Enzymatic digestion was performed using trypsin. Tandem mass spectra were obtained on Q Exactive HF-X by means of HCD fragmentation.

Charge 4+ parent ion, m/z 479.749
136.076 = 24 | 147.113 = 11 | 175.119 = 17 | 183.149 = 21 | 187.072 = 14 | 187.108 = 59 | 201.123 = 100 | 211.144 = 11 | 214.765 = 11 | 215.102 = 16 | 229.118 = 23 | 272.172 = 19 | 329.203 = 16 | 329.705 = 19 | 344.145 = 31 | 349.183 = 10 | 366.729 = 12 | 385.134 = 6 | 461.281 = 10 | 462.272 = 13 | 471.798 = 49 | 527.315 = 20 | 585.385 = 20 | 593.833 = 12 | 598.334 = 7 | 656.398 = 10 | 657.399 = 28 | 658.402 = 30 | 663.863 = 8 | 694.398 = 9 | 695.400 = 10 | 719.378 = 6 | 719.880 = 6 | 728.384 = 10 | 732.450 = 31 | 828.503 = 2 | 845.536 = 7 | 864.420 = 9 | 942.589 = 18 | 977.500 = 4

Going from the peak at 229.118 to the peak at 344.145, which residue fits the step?
That is a gap of 115.027, so it matches aspartate (D) (residue mass 115.027).

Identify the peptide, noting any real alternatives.
DLDVEGTDEPIFGKKPR
Confidence in the match: very strong, 99%
Other candidates: none

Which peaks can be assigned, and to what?
a2 (201.123) | DV-CO internal (187.108) | y8(2+) (471.798) | y6 (732.450) | b3 (344.145) | b2 (229.118) | PI-CO internal (183.149) | y9-H2O(2+) (527.315) | y5 (585.385) | y2 (272.172) | y8 (942.589) | y1 (175.119) | DV internal (215.102) | EG internal (187.072) | y10(2+) (593.833) | y6(2+) (366.729) | PI internal (211.144) | y13-H2O(2+) (728.384) | y12-H2O(2+) (663.863) | y7 (845.536) | y7-NH3 (828.503)

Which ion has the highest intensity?
The peak at m/z 201.123 is assigned to a2, which represents the first 2 residues (DL), charge 1+, minus CO.

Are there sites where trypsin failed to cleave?
Missed sites: 1, after K14.

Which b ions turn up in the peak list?
b2 and b3.

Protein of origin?
Exosome RNA helicase MTR4 (Mtrex, Q9CZU3), residues 63 to 79 (other genes whose proteins hold it: 1).